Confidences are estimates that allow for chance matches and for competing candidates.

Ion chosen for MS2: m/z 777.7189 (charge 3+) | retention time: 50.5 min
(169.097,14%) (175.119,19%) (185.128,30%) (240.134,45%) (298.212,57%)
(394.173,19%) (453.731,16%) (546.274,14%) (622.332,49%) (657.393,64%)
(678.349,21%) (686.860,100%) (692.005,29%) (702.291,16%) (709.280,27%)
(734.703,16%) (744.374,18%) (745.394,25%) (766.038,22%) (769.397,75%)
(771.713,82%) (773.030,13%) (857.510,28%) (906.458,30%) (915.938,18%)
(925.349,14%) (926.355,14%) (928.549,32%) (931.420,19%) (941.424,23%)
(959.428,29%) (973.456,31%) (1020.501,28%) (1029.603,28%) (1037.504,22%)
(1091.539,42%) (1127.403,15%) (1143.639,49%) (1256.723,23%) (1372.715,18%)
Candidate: EKKDDEVDPAIANHFSAAAFR
Est. probability: 99%
Could also be: none
Mods: none; Monoisotopic mass: 2330.1291 Da; Matched intensity: 62%; Bond coverage: 12 of 20; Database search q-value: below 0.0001; Neutral mass: 2330.135 Da
Marked peaks:
(169.097,14%)[internal PA] (175.119,19%)[y1] (185.128,30%)[internal AI] (240.134,45%)[b2-18] (298.212,57%)[n/a]
(394.173,19%)[n/a] (453.731,16%)[y8^2] (546.274,14%)[y10^2] (622.332,49%)[y6] (657.393,64%)[n/a]
(678.349,21%)[y13-17^2] (686.860,100%)[y13^2] (692.005,29%)[y19^3] (702.291,16%)[n/a] (709.280,27%)[n/a]
(734.703,16%)[y20^3] (744.374,18%)[y14^2] (745.394,25%)[n/a] (766.038,22%)[n/a] (769.397,75%)[y7]
(771.713,82%)[precursor-18^3] (773.030,13%)[n/a] (857.510,28%)[n/a] (906.458,30%)[y8] (915.938,18%)[y17^2]
(925.349,14%)[n/a] (926.355,14%)[n/a] (928.549,32%)[n/a] (931.420,19%)[n/a] (941.424,23%)[b8-18]
(959.428,29%)[b8] (973.456,31%)[y18^2] (1020.501,28%)[y9] (1029.603,28%)[n/a] (1037.504,22%)[y19^2]
(1091.539,42%)[y10] (1127.403,15%)[n/a] (1143.639,49%)[n/a] (1256.723,23%)[n/a] (1372.715,18%)[y13]

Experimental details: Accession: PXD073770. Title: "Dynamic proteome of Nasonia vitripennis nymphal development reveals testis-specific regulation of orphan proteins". The sample originates from Nasonia vitripennis. The proteins underwent trypsin digestion. These spectra were measured on Q Exactive HF.